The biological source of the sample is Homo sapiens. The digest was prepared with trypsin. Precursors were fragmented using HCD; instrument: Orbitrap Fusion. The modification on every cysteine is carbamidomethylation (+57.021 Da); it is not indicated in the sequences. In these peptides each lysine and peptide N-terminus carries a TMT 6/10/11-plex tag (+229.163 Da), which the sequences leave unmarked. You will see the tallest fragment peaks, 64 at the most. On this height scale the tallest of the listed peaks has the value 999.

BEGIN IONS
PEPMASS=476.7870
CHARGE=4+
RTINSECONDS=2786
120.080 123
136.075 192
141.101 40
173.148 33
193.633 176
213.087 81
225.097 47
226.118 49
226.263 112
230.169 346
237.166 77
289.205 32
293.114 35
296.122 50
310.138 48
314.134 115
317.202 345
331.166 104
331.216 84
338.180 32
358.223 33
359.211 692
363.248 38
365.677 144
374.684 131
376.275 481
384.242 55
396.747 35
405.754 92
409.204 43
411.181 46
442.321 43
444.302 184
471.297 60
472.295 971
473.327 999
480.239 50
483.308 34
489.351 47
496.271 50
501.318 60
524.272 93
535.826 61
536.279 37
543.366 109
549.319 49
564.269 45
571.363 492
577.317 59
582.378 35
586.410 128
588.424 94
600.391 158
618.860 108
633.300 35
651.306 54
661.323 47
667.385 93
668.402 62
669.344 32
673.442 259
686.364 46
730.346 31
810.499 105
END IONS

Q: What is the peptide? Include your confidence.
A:
#1 ELVPPDTLHSLPK (0.99)

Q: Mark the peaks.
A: 213.087 = internal-PD, 225.097 = internal-HS, 230.169 = intact tag, 237.166 = y2++, 296.122 = internal-PDT-H2O, 310.138 = internal-PPD, 314.134 = internal-PDT, 331.216 = a1, 338.180 = internal-LHS, 359.211 = b1, 376.275 = y1, 396.747 = y5-H2O++, 405.754 = y5++, 409.204 = internal-VPPD, 444.302 = a2, 472.295 = b2, 473.327 = y2, 524.272 = internal-PPDTL, 543.366 = a3, 571.363 = b3, 586.410 = y3, 618.860 = y9++, 651.306 = internal-PDTLHS, 667.385 = y10++, 673.442 = y4, 810.499 = y5

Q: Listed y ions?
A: y1, y2, y3, y4, y5, y9 and y10.

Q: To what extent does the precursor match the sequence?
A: The m/z should be 476.7869 in theory, so the error is +0.2 ppm.

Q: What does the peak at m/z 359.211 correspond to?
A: Peak at m/z 359.211, assigned b1: the first residue (E), charge 1+.

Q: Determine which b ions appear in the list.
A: b1, b2 and b3.